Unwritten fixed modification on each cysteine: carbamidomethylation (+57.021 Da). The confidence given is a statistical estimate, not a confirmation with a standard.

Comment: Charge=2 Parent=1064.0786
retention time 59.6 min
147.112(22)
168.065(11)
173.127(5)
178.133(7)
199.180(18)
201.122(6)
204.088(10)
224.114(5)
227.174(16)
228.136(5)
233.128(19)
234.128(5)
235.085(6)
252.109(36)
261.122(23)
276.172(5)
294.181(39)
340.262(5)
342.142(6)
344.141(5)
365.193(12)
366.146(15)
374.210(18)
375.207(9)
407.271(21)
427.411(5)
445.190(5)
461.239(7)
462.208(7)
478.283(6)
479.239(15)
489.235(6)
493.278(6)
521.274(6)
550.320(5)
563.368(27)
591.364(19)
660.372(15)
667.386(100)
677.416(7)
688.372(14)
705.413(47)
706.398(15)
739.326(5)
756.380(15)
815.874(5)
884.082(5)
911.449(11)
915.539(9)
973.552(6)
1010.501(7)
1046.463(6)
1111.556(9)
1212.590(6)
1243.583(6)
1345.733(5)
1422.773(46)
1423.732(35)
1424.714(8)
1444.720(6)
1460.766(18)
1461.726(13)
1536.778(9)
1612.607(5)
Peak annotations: 147.112 (y1+), 173.127 (internal TV-CO), 199.180 (a2+), 201.122 (internal TV), 224.114 (internal NH-CO), 227.174 (b2+), 228.136 (internal LN), 233.128 (internal PY-CO), 252.109 (internal NH), 261.122 (internal PY), 276.172 (y2-H2O+), 294.181 (y2+), 340.262 (b3+), 365.193 (internal LNH), 407.271 (y3+), 445.190 (internal TVED), 489.235 (internal DPYL), 521.274 (internal PYLF), 550.320 (b10-H2O++), 563.368 (a5+), 591.364 (b5+), 667.386 (y5+), 688.372 (b6-NH3+), 705.413 (b6+), 911.449 (y7+), 915.539 (b8+), 1010.501 (y8+), 1111.556 (y9+), 1345.733 (b12+), 1422.773 (y12+), 1460.766 (b13+), 1536.778 (y13+)
Candidate peptides:
1. LILNHNPLTTVEDPYLFK [99%]
Elemental formula: C100H155N23O28 | Precursor error: +0.7 ppm | Explained intensity: 66% | Cleavages seen: 13 of 17 | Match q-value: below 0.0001

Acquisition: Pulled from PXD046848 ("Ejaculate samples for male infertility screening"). The sample is from Homo sapiens. Conditions of this sample: material: spermatozoa; clinical group: healthy normozoospermic fertile. Cleaved with trypsin. Which instrument? Q Exactive HF.